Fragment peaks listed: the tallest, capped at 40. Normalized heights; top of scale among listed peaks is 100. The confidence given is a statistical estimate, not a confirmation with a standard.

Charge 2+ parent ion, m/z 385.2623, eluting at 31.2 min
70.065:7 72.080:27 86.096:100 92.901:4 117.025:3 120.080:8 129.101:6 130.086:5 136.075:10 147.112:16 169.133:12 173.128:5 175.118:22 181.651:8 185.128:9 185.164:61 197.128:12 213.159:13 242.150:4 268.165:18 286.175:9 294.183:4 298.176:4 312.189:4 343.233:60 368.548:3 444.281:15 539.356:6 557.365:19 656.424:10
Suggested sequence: LVITPVK (very high, 98%)
Matched intensity: 77% | Cleavages seen: 4 of 6 | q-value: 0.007 | Order not fixed by the main ion series: L1-V2, P5-V6
Fragment assignments:
70.065 7 imm. P
72.080 27 imm. V
86.096 100 imm. L/I
92.901 4 unknown
117.025 3 unknown
120.080 8 unknown
129.101 6 y1-H2O
130.086 5 y1-NH3
136.075 10 unknown
147.112 16 y1
169.133 12 internal PV-CO
173.128 5 unknown
175.118 22 unknown
181.651 8 unknown
185.128 9 unknown
185.164 61 a2
197.128 12 internal PV
213.159 13 b2
242.150 4 unknown
268.165 18 unknown
286.175 9 unknown
294.183 4 internal ITP-H2O
298.176 4 internal TPV
312.189 4 internal ITP
343.233 60 y3
368.548 3 unknown
444.281 15 y4
539.356 6 y5-H2O
557.365 19 y5
656.424 10 unknown

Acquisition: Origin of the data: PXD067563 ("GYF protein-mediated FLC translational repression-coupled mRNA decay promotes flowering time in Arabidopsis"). The sample was sourced from Arabidopsis thaliana. Experimental condition: material: seedlings; time: 1 week old; genotype: wild type; treatment: GFP-Trap pull-down; extract: GFP-Trap immunoprecipitate, on-bead digest. Proteins were digested with trypsin. The spectra come from Orbitrap Eclipse, and fragmentation was by HCD.